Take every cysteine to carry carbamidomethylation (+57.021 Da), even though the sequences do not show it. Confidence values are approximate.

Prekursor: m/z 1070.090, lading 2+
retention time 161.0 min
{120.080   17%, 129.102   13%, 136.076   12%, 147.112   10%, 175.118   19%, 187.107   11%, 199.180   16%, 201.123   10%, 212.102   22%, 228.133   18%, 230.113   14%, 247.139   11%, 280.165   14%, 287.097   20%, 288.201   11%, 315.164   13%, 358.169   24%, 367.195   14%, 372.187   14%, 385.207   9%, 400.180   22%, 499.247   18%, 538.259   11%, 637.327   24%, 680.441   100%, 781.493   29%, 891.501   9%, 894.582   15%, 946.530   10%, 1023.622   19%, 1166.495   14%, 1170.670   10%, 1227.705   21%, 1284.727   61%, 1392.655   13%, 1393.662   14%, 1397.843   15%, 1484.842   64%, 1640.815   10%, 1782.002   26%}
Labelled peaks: Imm-F = 120.080 | y1 = 175.118 | internal-VS = 187.107 | internal-TV = 201.123 | b2-H2O = 212.102 | internal-VQ = 228.133 | b2 = 230.113 | y2 = 288.201 | internal-SLGG = 315.164 | b3 = 358.169 | internal-PTVS = 385.207 | b5-H2O = 538.259 | b6-H2O = 637.327 | y6 = 680.441 | y7 = 781.493 | y17 2+ = 891.501 | y8 = 894.582 | y18-H2O 2+ = 946.530 | y9 = 1023.622 | y10 = 1170.670 | y11 = 1227.705 | y12 = 1284.727 | y14 = 1484.842 | y17 = 1782.002
What it could be:
#1 (carb)-SVQPTVSLGGFEITPPVVLR (0.99)
Modifications: carbamylation on the N-terminus
Matched intensity: 71%
Bond coverage: 12 of 19
Organism: Homo sapiens
Precursor neutral mass: 2138.165 Da

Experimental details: Source species: Homo sapiens. Recorded for this sample: run type: fraction series; strain: HEK293; material: cells; dose: 1 mg peptide; fraction: 01. How were the ions fragmented? By HCD.